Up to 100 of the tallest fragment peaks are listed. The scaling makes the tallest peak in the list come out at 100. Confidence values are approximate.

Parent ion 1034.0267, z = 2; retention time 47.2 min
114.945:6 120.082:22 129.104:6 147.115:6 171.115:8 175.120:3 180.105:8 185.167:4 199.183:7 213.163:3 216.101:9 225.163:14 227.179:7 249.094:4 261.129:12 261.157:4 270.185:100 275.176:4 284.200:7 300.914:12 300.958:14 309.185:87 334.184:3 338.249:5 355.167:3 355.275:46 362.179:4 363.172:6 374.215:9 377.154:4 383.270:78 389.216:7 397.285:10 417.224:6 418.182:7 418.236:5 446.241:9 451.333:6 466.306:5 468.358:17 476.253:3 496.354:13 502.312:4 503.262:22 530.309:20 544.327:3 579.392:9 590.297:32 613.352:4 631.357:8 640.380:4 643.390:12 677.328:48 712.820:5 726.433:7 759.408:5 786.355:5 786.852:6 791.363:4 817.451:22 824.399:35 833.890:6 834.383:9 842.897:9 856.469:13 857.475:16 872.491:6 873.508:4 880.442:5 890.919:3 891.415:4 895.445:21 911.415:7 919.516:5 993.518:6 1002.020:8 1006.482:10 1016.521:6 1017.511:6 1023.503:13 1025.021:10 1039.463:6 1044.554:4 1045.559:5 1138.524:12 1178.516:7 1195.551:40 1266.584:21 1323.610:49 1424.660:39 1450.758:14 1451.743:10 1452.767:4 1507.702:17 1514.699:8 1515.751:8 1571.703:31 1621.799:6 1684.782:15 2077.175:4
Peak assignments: 147.115: y1 +K | 275.176: y2 +Q | 389.216: y3 +N | 446.241: y4 +G | 503.262: y5 +G | 590.297: y6 +S | 677.328: y7 +S | 824.399: y8 +F | 895.445: y9 +A | 1023.503: y10 +Q | 1138.524: y11 +D | 1195.551: y12 +G | 1266.584: y13 +A | 1323.610: y14 +G | 1424.660: y15 +T | 1571.703: y16 +M[Oxidation] | 786.355: y16++ | 1684.782: y17 +I | 842.897: y17++ | 171.115: b2 +IG | 270.185: b3 +V | 383.270: b4 +I | 496.354: b5 +I | 643.390: b6 +M[Oxidation] | 872.491: b9 +TGA | 1044.554: b11 +GD | 1621.799: b17 | 129.104: y1-H2O | 1006.482: y10-NH3 | 1178.516: y12-NH3 | 1507.702: y16-CH4SO | 833.890: y17-H2O++ | 834.383: y17-NH3++ | 890.919: y18-NH3++ | 579.392: b6-CH4SO | 726.433: b7-H2O | 355.275: a4 | 468.358: a5 | 1002.020: precursor-CH4SO++ | 1025.021: precursor-H2O++ | 185.167: internal-VI-CO | 199.183: internal-II-CO | 213.163: internal-VI | 227.179: internal-II | 249.094: internal-M[Oxidation]T | 261.129: internal-IM[Oxidation] | 362.179: internal-IM[Oxidation]T | 374.215: internal-IIM[Oxidation] | 377.154: internal-M[Oxidation]TGA | 120.082: immonium F | 786.852: y16++ 13C | 891.415: y18-NH3++ 13C | 1045.559: b11 13C
Shortlist:
1. IGVIIM[Oxidation]TGAGDQAFSSGGNQK 99%
Mods: oxidation on M6 | Theoretical neutral mass: 2066.0103 Da | Mass error: +13.8 ppm | Explained intensity: 68% | Bond coverage: 19 of 20 | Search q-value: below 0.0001 | Neutral mass: 2066.039 Da

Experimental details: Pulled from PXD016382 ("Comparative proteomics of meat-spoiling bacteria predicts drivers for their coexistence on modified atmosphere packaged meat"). Sample conditions: material: bacterial cells; medium: meat simulation medium; time: exponential growth phase. The protease used was trypsin. Instrument: Q Exactive HF-X; fragmentation: HCD.